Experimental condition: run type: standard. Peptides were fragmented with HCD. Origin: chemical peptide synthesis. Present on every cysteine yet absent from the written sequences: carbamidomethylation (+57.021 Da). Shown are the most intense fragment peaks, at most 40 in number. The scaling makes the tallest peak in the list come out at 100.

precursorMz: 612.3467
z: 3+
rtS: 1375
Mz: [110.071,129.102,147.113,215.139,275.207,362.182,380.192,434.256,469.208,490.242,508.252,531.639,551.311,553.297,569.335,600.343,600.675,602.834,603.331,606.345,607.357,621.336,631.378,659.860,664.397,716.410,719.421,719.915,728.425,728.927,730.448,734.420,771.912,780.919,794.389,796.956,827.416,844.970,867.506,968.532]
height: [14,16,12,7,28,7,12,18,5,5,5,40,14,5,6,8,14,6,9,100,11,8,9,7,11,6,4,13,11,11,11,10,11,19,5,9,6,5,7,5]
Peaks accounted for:
- y1 +K, 147.113
- y2 +K, 275.207
- y5 +LQD, 631.378
- y6 +V, 730.448
- y7 +H, 867.506
- y7(2+), 434.256
- y9(2+) +PH, 551.311
- y11(2+) +LL, 664.397
- y12(2+) +Q, 728.425
- y13(2+) +H, 796.956
- y13(3+), 531.639
- y14(3+) +L, 569.335
- b3 +ELH, 380.192
- b4 +Q, 508.252
- b5 +L, 621.336
- b6 +L, 734.420
- b8 +PH, 968.532
- b9(2+) +H, 553.297
- b10(2+) +V, 602.834
- b13(2+) +LQD, 780.919
- b14(2+) +K, 844.970
- y1-H2O, 129.102
- y12-H2O(2+), 719.421
- y12-NH3(2+), 719.915
- b3-H2O, 362.182
- b4-H2O, 490.242
- b5-H2O, 603.331
- b6-H2O, 716.410
- b13-H2O(2+), 771.912
- a2, 215.139
- p-H2O(3+), 606.345
- imm. H, 110.071
- y12(2+) 13C, 728.927
First choice: ELHQLLPHHVLQDKK
Confidence: 99%
Modified residues: none | Monoisotopic mass: 1834.0214 Da | Bonds covered: 11 of 14